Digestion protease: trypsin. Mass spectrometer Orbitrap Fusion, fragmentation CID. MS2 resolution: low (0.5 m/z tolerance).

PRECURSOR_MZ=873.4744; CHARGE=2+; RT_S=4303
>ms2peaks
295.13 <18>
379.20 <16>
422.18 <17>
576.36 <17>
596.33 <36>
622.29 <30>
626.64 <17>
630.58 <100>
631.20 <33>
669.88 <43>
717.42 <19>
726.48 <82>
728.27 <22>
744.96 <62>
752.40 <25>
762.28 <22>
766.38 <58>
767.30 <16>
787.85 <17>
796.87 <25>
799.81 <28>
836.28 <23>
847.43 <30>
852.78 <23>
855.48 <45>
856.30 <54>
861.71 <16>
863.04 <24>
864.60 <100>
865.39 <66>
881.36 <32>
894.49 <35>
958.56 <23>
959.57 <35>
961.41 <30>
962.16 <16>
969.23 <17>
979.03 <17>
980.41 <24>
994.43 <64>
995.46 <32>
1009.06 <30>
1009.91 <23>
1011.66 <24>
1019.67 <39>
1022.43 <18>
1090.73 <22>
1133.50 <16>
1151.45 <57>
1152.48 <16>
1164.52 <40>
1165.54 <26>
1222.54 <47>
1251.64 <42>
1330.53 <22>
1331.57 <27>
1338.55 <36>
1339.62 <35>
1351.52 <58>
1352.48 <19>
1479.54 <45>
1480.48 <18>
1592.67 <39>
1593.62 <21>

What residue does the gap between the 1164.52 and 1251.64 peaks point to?
Gap 87.12: serine (S), residue mass 87.03.

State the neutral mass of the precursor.
1744.934 Da. Working: subtract the proton mass 1.00728 from the m/z, then multiply by 2.

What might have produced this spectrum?
FFLSSGLIDK(+8)VDNFK(+8)
Estimated confidence: very high

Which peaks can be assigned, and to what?
766.38,y6
881.36,y7
994.43,y8
1164.52,y10
1251.64,y11
1338.55,y12
669.88,y12²⁺
726.48,y13²⁺
799.81,y14²⁺
295.13,b2
752.40,b7
980.41,b9
1330.53,b12
717.42,y13-H2O²⁺
847.43,b8-H2O
864.60,precursor-H2O²⁺
767.30,y6+i
995.46,y8+i
1165.54,y10+i
1339.62,y12+i

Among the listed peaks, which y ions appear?
y6, y7, y8, y10, y11, y12, y13 and y14.